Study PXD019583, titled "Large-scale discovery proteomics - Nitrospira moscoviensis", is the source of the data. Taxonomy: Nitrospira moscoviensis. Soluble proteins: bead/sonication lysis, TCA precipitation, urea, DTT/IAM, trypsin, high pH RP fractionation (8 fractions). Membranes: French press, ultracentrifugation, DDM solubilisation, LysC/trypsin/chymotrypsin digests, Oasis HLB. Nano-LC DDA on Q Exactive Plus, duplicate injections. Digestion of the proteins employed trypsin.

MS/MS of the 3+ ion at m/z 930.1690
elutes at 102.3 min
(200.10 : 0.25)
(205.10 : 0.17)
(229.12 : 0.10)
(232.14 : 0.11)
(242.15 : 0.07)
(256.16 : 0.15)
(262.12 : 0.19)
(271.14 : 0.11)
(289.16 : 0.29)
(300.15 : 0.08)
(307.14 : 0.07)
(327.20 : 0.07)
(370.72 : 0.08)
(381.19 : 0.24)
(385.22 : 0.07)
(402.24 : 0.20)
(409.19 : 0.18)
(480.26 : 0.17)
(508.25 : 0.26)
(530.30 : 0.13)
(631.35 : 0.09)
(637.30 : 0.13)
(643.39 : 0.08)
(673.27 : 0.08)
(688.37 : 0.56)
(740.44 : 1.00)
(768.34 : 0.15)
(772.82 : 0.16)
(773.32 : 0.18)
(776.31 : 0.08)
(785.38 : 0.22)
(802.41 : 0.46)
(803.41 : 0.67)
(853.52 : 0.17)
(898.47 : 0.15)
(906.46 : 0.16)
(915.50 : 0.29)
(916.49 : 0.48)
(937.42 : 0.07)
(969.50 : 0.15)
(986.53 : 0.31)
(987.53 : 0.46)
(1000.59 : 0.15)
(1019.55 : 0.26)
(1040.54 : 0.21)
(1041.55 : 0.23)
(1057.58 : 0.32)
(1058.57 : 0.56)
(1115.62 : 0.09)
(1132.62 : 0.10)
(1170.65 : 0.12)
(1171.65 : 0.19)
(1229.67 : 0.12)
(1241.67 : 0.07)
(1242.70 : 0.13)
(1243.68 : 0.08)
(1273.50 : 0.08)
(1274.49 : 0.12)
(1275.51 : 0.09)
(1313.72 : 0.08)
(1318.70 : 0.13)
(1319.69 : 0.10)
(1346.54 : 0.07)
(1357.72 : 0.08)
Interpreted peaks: 370.72 is y(8)++ | 643.39 is y(7) | 740.44 is y(8) | 853.52 is y(9) | 906.46 is b(9) | 1000.59 is y(10) | 1019.55 is b(10) | 1115.62 is y(11) | 1132.62 is b(11) | 1229.67 is y(12) | 1243.68 is y(24)-NH3++ | 1318.70 is b(13) | 1357.72 is y(13)
Proposed peptides:
1. ATLSPHDALLIADIQNDFLPGGALGIR [good]
Calculated monoisotopic mass: 2787.4919 Da | Precursor mass error: -2.4 ppm | Bonds covered: 11 of 26 | From protein: nicotinamidase (pncA, A0A0K2GGY0) | Measured neutral mass: 2787.485 Da | Stretches of unproven order: A1-L9, A12-D13, G21-R27
Likely also present: GFGFVEMSSDSEAQAAIAALNGTQLGGR, charge 3, m/z 928.78; its peaks: 205.10 is b(2) | 232.14 is y(2) | 262.12 is b(3) | 289.16 is y(3) | 402.24 is y(4) | 409.19 is b(4) | 508.25 is b(5) | 530.30 is y(5) | 631.35 is y(6) | 637.30 is b(6) | 688.37 is y(7) | 768.34 is b(7) | 802.41 is y(8) | 915.50 is y(9) | 986.53 is y(10) | 1057.58 is y(11) | 1170.65 is y(12) | 1273.50 is b(12)